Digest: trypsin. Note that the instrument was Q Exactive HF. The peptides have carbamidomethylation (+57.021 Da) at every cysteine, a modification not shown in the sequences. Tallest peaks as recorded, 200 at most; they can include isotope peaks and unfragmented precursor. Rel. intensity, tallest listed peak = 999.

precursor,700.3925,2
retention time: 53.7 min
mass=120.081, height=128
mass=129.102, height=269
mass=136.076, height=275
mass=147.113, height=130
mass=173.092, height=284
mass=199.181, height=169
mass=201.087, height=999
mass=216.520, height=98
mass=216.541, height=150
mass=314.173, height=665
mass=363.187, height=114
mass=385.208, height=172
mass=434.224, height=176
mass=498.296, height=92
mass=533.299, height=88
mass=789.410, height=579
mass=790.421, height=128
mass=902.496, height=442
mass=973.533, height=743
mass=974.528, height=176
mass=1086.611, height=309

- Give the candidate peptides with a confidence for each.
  {"AELIAIANAVASEK": 0.99}

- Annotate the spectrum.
  y1-H2O = 129.102, y1 = 147.113, a2 = 173.092, b2 = 201.087, b3 = 314.173, y3 = 363.187, y4 = 434.224, b5 = 498.296, y5 = 533.299, y8 = 789.410, y9 = 902.496, y10 = 973.533, y11 = 1086.611